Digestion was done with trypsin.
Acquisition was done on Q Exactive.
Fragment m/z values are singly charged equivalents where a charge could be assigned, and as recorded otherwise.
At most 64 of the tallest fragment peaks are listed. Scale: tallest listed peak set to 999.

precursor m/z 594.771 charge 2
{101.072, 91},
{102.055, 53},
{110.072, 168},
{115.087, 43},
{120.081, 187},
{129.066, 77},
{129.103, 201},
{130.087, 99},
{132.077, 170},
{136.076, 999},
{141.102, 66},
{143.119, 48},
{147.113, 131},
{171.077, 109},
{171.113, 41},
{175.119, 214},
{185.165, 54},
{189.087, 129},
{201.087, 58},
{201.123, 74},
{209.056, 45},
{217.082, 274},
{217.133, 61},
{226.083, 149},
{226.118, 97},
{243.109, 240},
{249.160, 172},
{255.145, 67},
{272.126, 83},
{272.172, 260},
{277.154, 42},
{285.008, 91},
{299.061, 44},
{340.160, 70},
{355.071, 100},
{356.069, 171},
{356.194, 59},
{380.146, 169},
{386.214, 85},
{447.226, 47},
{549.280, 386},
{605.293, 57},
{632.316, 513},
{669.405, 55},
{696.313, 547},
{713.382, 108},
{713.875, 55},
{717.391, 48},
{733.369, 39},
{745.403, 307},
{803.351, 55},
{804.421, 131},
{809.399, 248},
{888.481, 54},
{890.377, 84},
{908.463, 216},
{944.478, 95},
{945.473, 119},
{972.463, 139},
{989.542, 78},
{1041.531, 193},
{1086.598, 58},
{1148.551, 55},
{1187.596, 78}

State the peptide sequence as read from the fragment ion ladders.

Taking the precursor at m/z 594.771 with its charge of 2+, we get a neutral mass of 1187.527 Da.

y ladder (C-terminus first), start = water + proton (19.018):
y1 175.119: +156.101 = R
y2 272.172: +97.053 = P
y3 386.214: +114.042 = N
y4 549.280: +163.066 = Y
y5 696.313: +147.033 = M(+15.99)
y6 809.399: +113.086 = L/I
y7 972.463: +163.064 = Y
From the last y ion up to MH+: 216.07 = perhaps D + T, or E + S (order unknown)

Take a proton (1.007) as the start and read the b series from the N-terminus:
b2 217.082: +216.075 = perhaps D + T, or E + S (order unknown)
b3 380.146: +163.064 = Y

These steps get as far as [216.075 Da]YLM[Oxidation]YNPR, leaving the gaps open. L is written for L/I.

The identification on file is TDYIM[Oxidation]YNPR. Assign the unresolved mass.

The gap of 216.075 is TD, calculated 216.075.
The whole peptide comes to 1187.528 Da, against 1187.527 measured.

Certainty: 0.99
Ion assignments:
175.119 → y1
272.172 → y2
386.214 → y3
549.280 → y4
696.313 → y5
809.399 → y6
972.463 → y7
217.082 → b2
380.146 → b3
255.145 → y2-NH3
632.316 → y5-CH4SO
745.403 → y6-CH4SO
908.463 → y7-CH4SO
189.087 → a2
136.076 → imm(Y)